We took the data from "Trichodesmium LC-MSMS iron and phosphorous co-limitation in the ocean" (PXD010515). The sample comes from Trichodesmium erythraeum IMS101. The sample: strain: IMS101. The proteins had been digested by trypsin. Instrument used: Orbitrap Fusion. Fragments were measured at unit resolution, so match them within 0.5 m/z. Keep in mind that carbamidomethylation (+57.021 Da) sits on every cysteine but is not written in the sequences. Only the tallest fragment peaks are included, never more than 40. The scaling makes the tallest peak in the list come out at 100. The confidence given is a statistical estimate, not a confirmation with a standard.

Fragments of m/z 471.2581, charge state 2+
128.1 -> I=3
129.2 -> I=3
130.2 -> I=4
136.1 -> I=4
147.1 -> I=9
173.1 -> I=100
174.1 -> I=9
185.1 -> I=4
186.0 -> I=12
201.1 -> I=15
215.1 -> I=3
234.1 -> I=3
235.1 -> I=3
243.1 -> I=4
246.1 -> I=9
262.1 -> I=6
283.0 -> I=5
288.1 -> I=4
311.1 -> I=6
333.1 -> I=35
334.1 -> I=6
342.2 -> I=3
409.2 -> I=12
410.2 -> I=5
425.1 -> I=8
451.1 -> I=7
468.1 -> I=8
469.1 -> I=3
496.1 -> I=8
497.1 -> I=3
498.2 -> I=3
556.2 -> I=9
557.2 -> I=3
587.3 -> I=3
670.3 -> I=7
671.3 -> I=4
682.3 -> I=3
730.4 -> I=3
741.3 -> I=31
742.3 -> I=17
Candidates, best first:
1. SLANFYVK [confident]
Mods: none
Elemental formula: C45H68N10O12
Calculated monoisotopic mass: 940.5018 Da
Explained intensity: 57%
Backbone bonds with an ion: 6 of 7
From protein: N-acyl-D-glucosamine 2-epimerase (Tery_5018, Q10UZ4)
Location: 116-123
What each peak is:
128.1 -> I=3 unassigned
129.2 -> I=3 unassigned
130.2 -> I=4 unassigned
136.1 -> I=4 imm(Y)
147.1 -> I=9 y1
173.1 -> I=100 a2
174.1 -> I=9 unassigned
185.1 -> I=4 unassigned
186.0 -> I=12 unassigned
201.1 -> I=15 b2
215.1 -> I=3 unassigned
234.1 -> I=3 unassigned
235.1 -> I=3 unassigned
243.1 -> I=4 unassigned
246.1 -> I=9 y2
262.1 -> I=6 unassigned
283.0 -> I=5 unassigned
288.1 -> I=4 unassigned
311.1 -> I=6 unassigned
333.1 -> I=35 unassigned
334.1 -> I=6 unassigned
342.2 -> I=3 unassigned
409.2 -> I=12 y3
410.2 -> I=5 unassigned
425.1 -> I=8 unassigned
451.1 -> I=7 unassigned
468.1 -> I=8 unassigned
469.1 -> I=3 unassigned
496.1 -> I=8 unassigned
497.1 -> I=3 unassigned
498.2 -> I=3 unassigned
556.2 -> I=9 y4
557.2 -> I=3 y4 M+1
587.3 -> I=3 unassigned
670.3 -> I=7 y5
671.3 -> I=4 y5 M+1
682.3 -> I=3 unassigned
730.4 -> I=3 unassigned
741.3 -> I=31 y6
742.3 -> I=17 y6 M+1